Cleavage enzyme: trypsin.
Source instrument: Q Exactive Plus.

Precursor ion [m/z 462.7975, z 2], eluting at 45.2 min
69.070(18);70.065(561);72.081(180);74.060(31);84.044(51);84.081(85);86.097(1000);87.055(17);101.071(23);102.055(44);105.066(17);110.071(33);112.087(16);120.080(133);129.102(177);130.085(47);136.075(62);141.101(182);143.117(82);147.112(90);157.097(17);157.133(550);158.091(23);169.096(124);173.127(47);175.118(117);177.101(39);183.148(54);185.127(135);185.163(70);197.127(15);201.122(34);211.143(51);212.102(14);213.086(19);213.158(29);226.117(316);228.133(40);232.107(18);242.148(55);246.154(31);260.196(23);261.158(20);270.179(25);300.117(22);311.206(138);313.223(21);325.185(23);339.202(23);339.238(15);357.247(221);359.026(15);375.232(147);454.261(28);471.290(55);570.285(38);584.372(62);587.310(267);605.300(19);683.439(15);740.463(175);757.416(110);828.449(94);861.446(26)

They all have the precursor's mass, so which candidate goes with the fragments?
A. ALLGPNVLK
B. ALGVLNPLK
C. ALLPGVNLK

The answer is ALGVLNPLK, option B.

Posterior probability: 0.99
Assignments: 70.065 (immonium P), 72.081 (immonium V), 84.081 (immonium K-NH3), 86.097 (immonium L/I), 87.055 (immonium N), 129.102 (y1-H2O), 130.085 (y1-NH3), 147.112 (y1), 157.097 (internal GV), 157.133 (a2), 183.148 (internal PL-CO), 185.127 (b2), 185.163 (internal VL-CO), 211.143 (internal PL), 212.102 (internal NP), 213.158 (internal VL), 228.133 (internal LN), 242.148 (b3), 260.196 (y2), 270.179 (internal LGV), 325.185 (internal LNP), 339.238 (y3-H2O), 357.247 (y3), 454.261 (y4-NH3), 471.290 (y4), 584.372 (y5), 683.439 (y6), 740.463 (y7)